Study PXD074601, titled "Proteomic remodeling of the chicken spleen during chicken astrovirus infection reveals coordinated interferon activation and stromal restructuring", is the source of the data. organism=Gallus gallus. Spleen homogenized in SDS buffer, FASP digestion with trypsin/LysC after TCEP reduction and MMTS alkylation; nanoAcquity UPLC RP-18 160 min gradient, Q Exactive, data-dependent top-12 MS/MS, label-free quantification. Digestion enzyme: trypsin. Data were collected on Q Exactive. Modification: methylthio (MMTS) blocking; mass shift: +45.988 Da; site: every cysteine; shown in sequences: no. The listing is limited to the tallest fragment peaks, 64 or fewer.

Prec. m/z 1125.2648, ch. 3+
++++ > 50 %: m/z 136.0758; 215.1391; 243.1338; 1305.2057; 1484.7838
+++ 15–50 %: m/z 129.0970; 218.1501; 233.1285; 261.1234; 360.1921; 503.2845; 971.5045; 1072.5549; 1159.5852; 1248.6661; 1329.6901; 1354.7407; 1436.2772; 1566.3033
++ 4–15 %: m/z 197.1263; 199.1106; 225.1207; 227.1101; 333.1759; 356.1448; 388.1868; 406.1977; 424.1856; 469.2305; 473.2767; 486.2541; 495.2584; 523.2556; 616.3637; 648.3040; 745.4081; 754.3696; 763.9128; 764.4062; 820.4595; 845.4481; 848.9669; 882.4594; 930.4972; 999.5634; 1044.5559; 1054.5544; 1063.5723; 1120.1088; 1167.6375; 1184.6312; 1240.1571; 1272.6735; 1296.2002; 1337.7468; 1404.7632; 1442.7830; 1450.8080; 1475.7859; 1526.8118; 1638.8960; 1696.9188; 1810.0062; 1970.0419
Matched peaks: y(2) = 218.1501; y(3) = 333.1759; y(5) = 503.2845; y(6) = 616.3637; y(7) = 745.4081; y(9) = 971.5045; y(9)++ = 486.2541; y(10) = 1072.5549; y(11) = 1159.5852; y(12) = 1272.6735; y(13) = 1329.6901; y(14) = 1442.7830; y(19) = 1970.0419; y(20)++ = 1063.5723; y(21)++ = 1120.1088; y(22)++ = 1184.6312; y(24)++ = 1305.2057; y(25)++ = 1354.7407; y(27)++ = 1484.7838; y(28)++ = 1566.3033; y(28)+++ = 1044.5559; b(2) = 243.1338; b(3) = 406.1977; b(10) = 1248.6661; b(11) = 1404.7632; b(25)++ = 1436.2772; y(10)-H2O = 1054.5544; y(23)-NH3++ = 1240.1571; y(24)-H2O++ = 1296.2002; y(27)-H2O++ = 1475.7859; b(2)-H2O = 225.1207; b(3)-H2O = 388.1868; b(5)-H2O = 648.3040; a(2) = 215.1391; internal YP-CO = 233.1285; internal YP = 261.1234; internal PEE = 356.1448; internal PYV = 360.1921; internal YPY = 424.1856; internal PEEL = 469.2305; internal PYVI = 473.2767; internal YPYV = 523.2556; immonium Y = 136.0758
Match: EIYPYVIQELRPTLSELGISTPEELGLDKA
Match confidence: very strong
Monoisotopic mass: 3372.7705 Da
Precursor error: +0.6 ppm
Matched intensity: 84%
Bonds covered: 19 of 29
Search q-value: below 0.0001
From protein: Cytochrome c oxidase subunit 5A, mitochondrial (COX5A, A0A8V0ZU95)
Position in protein: 106-135
Order not fixed by the main ion series: E1-I2, P4-Y5, I7-Q8, P12-E16, P22-E23, G26-L27, K29-A30